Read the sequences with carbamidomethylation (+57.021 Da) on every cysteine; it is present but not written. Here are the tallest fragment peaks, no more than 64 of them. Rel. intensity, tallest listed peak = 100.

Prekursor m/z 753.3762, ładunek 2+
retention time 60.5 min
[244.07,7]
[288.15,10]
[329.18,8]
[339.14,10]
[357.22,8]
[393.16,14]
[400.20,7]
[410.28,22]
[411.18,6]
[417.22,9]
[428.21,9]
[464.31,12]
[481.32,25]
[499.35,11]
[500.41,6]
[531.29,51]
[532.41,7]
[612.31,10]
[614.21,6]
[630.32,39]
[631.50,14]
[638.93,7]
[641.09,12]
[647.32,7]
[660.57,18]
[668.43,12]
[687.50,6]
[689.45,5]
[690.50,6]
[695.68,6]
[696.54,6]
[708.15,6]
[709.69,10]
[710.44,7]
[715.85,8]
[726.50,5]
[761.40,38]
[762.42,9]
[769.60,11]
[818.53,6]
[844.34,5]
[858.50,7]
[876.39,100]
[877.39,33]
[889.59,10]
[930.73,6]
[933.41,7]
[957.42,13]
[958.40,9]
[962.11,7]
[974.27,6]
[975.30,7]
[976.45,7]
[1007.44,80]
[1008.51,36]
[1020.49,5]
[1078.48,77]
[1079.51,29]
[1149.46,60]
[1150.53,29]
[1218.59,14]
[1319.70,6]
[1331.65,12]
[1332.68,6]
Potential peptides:
1. SVGLAAMDMVNEIR	99%
Modifications: none; Molecular formula: C62H108N18O21S2; Monoisotopic mass: 1504.7378 Da; Precursor mass error: +0.0 ppm; Backbone bonds with an ion: 11 of 13; Species: Trypanosoma cruzi; Neutral mass: 1504.738 Da
Ions assigned:
[244.07,7] = b3
[288.15,10] = y2
[329.18,8] = a4
[339.14,10] = b4-H2O
[357.22,8] = b4
[393.16,14] = unassigned
[400.20,7] = unassigned
[410.28,22] = b5-H2O
[411.18,6] = unassigned
[417.22,9] = y3
[428.21,9] = b5
[464.31,12] = unassigned
[481.32,25] = b6-H2O
[499.35,11] = b6
[500.41,6] = unassigned
[531.29,51] = y4
[532.41,7] = y4 13C
[612.31,10] = b7-H2O or y5-H2O
[614.21,6] = unassigned
[630.32,39] = y5 or b7
[631.50,14] = unassigned
[638.93,7] = unassigned
[641.09,12] = unassigned
[647.32,7] = unassigned
[660.57,18] = y12++
[668.43,12] = unassigned
[687.50,6] = unassigned
[689.45,5] = unassigned
[690.50,6] = unassigned
[695.68,6] = unassigned
[696.54,6] = unassigned
[708.15,6] = unassigned
[709.69,10] = unassigned
[710.44,7] = unassigned
[715.85,8] = unassigned
[726.50,5] = unassigned
[761.40,38] = y6
[762.42,9] = y6 13C
[769.60,11] = unassigned
[818.53,6] = unassigned
[844.34,5] = unassigned
[858.50,7] = unassigned
[876.39,100] = y7
[877.39,33] = y7 13C
[889.59,10] = unassigned
[930.73,6] = unassigned
[933.41,7] = unassigned
[957.42,13] = b10-H2O
[958.40,9] = b10-H2O 13C
[962.11,7] = unassigned
[974.27,6] = unassigned
[975.30,7] = unassigned
[976.45,7] = unassigned
[1007.44,80] = y8
[1008.51,36] = y8 13C
[1020.49,5] = unassigned
[1078.48,77] = y9
[1079.51,29] = y9 13C
[1149.46,60] = y10
[1150.53,29] = y10 13C
[1218.59,14] = b12
[1319.70,6] = y12
[1331.65,12] = b13
[1332.68,6] = b13 13C

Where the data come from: This one is from Trypanosoma cruzi Dm28c. Sample conditions: strain: Dm28c; genotype: wild type. Digestion: trypsin. These spectra were measured on LTQ Orbitrap XL ETD. Expect fragment mass errors of up to 0.5 m/z.